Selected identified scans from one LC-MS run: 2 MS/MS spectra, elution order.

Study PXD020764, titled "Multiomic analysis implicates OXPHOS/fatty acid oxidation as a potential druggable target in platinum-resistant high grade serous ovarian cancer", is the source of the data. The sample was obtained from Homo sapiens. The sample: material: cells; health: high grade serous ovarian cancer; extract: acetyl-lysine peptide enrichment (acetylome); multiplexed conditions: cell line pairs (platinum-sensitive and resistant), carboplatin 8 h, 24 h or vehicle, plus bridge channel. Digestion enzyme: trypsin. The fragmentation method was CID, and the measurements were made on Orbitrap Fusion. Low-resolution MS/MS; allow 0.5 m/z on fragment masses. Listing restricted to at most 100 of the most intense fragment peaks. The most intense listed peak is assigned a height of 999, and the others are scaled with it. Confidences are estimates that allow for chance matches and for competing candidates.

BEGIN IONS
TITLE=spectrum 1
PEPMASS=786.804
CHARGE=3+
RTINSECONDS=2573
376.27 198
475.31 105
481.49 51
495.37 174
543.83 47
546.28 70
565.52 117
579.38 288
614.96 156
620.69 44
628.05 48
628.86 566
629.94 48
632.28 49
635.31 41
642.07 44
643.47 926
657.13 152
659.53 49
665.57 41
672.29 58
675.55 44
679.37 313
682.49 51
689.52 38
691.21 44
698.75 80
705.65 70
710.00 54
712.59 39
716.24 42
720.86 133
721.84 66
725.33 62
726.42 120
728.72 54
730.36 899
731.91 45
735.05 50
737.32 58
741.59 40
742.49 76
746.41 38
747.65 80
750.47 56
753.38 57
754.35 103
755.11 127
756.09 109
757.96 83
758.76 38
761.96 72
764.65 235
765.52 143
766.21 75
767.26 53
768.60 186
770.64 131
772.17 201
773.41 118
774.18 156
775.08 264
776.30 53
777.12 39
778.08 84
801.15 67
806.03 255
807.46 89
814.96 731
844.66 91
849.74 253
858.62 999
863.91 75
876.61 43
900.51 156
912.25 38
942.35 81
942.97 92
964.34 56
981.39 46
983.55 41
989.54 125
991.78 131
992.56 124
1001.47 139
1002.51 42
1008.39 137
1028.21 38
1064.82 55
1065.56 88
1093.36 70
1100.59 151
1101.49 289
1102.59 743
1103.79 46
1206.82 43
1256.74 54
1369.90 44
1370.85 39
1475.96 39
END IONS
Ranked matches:
- [TMT6plex]-NSSNK[TMT6plex]PAVTTK[Acetyl]SPAVK[TMT6plex], probability 99%
Formula: C95[13C]12H183N24[15N]3O31 | Matched intensity: 54% | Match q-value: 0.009 | Order taken from the database: S2-N4, P6-A7
Peak identities:
mz,ion
376.27,y1
475.31,y2
546.28,y3
730.36,y5
900.51,y6
1001.47,y7
1102.59,y8
1369.90,y11
863.91,y12++
1008.39,y15++
632.28,b4
989.54,b5
495.37,b5++
579.38,b7++
1256.74,b8
628.86,b8++
679.37,b9++
814.96,b11++
858.62,b12++
942.97,b14++
720.86,b10-H2O++
806.03,b11-H2O++
643.47,y4 or y14+++
1002.51,y7 isotope
1370.85,y11 isotope

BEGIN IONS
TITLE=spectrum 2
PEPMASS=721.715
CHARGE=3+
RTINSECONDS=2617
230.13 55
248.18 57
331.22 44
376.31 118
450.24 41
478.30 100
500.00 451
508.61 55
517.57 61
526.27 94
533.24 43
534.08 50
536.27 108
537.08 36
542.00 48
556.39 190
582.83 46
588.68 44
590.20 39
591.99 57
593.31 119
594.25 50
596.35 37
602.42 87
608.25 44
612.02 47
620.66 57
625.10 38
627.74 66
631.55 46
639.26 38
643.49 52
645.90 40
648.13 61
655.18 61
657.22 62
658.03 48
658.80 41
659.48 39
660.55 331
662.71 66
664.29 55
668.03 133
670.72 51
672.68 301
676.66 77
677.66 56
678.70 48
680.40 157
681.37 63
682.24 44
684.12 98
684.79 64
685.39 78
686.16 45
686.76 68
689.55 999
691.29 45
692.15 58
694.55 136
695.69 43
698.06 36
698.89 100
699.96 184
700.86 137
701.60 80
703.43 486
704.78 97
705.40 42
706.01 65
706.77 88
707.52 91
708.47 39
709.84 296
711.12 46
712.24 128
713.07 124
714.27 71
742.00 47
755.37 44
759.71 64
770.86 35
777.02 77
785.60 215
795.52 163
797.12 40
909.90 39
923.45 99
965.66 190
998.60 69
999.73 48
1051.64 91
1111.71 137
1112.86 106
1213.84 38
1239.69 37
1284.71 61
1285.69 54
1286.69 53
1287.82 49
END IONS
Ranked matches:
- [TMT6plex]-GGEQINK[Acetyl]IQQDSGC[Carbamidomethyl]K[TMT6plex] with an M+1 precursor, probability 99%
Formula: C84[13C]8H154N24[15N]2O31S | Matched intensity: 27% | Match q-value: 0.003 | Order taken from the database: G1-N6
Peak identities:
mz,ion
376.31,y1
536.27,y2
593.31,y3
680.40,y4
795.52,y5
923.45,y6
1051.64,y7
526.27,y7++
582.83,y8++
668.03,y9++
998.60,b7
500.00,b7++
1111.71,b8
556.39,b8++
1239.69,b9
742.00,b11++
785.60,b12++
537.08,y2 isotope
594.25,y3 isotope
681.37,y4 isotope
999.73,b7 isotope
1112.86,b8 isotope